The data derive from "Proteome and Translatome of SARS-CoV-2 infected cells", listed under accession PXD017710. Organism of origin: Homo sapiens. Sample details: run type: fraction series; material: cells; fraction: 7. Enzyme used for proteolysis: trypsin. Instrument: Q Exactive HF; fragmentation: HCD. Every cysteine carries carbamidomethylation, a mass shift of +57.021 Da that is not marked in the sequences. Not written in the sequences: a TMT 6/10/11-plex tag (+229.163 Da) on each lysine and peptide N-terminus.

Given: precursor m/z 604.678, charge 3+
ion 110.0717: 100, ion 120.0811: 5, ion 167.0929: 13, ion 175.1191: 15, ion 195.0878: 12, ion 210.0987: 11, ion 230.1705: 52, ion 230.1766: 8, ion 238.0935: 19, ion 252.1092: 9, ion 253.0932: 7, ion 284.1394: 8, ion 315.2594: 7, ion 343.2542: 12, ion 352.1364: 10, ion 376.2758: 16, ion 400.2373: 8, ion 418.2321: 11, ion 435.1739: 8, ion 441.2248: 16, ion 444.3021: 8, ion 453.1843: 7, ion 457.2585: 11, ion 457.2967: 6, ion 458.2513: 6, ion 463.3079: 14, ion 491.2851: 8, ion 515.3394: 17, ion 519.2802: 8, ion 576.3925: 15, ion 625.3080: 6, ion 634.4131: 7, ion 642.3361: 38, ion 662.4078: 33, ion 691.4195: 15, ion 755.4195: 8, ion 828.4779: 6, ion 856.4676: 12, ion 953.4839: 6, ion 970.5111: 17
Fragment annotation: [(110.0717, "imm. H"), (120.0811, "imm. F"), (230.1705, "intact tag"), (252.1092, "internal-HN"), (253.0932, "internal-HD"), (315.2594, "a1"), (343.2542, "b1"), (376.2758, "y1"), (400.2373, "b5 2+"), (444.3021, "b2"), (457.2585, "b6 2+"), (463.3079, "y2"), (515.3394, "b3"), (576.3925, "y3"), (634.4131, "a4"), (662.4078, "b4"), (691.4195, "y4"), (828.4779, "y5")]
Candidates, best first:
1. ITAFHNAHDLSK (99%)
Chemical formula: C76[13C]8H132N20[15N]2O22 | Backbone bonds with an ion: 11 of 11